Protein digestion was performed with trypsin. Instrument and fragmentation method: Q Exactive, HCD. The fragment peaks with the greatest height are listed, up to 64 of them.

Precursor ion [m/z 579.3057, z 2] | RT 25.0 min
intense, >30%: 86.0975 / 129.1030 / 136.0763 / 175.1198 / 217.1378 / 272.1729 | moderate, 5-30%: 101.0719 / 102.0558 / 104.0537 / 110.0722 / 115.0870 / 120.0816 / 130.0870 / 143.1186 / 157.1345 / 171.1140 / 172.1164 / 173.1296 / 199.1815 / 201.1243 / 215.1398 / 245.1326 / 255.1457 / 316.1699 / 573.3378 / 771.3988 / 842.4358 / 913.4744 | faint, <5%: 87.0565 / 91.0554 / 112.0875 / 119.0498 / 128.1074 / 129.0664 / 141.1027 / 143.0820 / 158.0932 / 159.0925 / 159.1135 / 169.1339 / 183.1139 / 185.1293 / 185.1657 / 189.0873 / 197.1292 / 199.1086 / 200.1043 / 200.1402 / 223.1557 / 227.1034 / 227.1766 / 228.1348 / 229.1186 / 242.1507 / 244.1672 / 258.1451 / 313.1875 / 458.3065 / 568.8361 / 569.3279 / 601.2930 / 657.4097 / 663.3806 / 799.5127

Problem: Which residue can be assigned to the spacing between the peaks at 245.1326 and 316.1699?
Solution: The two peaks differ by 71.0373; this matches alanine (A), residue mass 71.0371.

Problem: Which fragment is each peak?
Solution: {"175.1198": "y1 +R", "272.1729": "y2 +P", "601.2930": "y5 +VDD", "842.4358": "y8 +AGL", "913.4744": "y9 +A", "245.1326": "b2 +MI", "316.1699": "b3 +A", "771.3988": "b8", "158.0932": "y1-NH3", "255.1457": "y2-NH3", "217.1378": "a2", "101.0719": "int AG-CO", "115.0870": "int AA-CO", "129.0664": "int AG", "143.0820": "int AA", "143.1186": "int GL-CO", "157.1345": "int IA-CO", "171.1140": "int GL", "185.1293": "int IA", "200.1043": "int AAG", "242.1507": "int AGL", "313.1875": "int IAAG", "86.0975": "imm. L/I", "104.0537": "imm. M", "112.0875": "imm. R-NH3"}

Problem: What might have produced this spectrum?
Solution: MIAAGLVDDPR
P(correct): 98%

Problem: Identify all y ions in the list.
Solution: y1, y2, y5, y8 and y9.

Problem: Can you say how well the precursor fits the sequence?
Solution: Computed m/z 579.3028, giving +5.0 ppm error.